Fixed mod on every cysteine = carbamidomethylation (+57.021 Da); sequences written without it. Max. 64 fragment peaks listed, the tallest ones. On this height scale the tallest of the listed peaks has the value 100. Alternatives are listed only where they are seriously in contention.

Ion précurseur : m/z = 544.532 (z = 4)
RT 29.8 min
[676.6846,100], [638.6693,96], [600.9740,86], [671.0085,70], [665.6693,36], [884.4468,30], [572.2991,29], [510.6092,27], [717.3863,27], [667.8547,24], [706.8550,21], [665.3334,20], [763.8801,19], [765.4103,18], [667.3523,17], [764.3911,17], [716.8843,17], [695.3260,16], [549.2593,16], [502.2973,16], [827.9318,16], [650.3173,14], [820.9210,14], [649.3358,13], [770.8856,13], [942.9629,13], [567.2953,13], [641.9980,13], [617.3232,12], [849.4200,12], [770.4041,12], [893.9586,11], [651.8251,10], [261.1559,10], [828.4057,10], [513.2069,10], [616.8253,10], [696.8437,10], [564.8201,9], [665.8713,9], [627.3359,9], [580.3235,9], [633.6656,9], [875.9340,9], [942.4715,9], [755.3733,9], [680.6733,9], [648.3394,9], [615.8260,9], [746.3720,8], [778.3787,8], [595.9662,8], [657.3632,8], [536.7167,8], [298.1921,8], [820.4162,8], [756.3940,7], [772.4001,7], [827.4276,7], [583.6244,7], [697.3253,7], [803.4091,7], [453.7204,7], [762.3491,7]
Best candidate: FNLSDRENAIRIEDLQNK
Assignment confidence: very strong
Molecular formula: C92H151N29O32
Calculated monoisotopic mass: 2174.1080 Da
Intensity explained: 37%
Bond coverage: 10 of 17
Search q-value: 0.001
Residues the ladder does not order: S4-E7, N8-A9, I10-I12, N17-K18
Ions assigned:
261.1559 → y2 +NK
502.2973 → y4 +LQ
617.3232 → y5 +D
746.3720 → y6 +E
564.8201 → y9^2 +IRI
657.3632 → y11^2 +NA
600.9740 → y15^3
638.6693 → y16^3 +L
676.6846 → y17^3 +N
893.9586 → b15^2
650.3173 → b11-NH3^2
706.8550 → b12-NH3^2
770.8856 → b13-H2O^2
828.4057 → b14-H2O^2

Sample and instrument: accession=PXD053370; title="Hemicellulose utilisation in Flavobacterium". Taxon: Flavobacterium sp. F52. Recorded for this sample: strain: DSM2064 (UW101); material: whole cells; medium: minimal A medium with glucose. Proteins were subjected to digestion with trypsin. Acquisition was done on Orbitrap Fusion.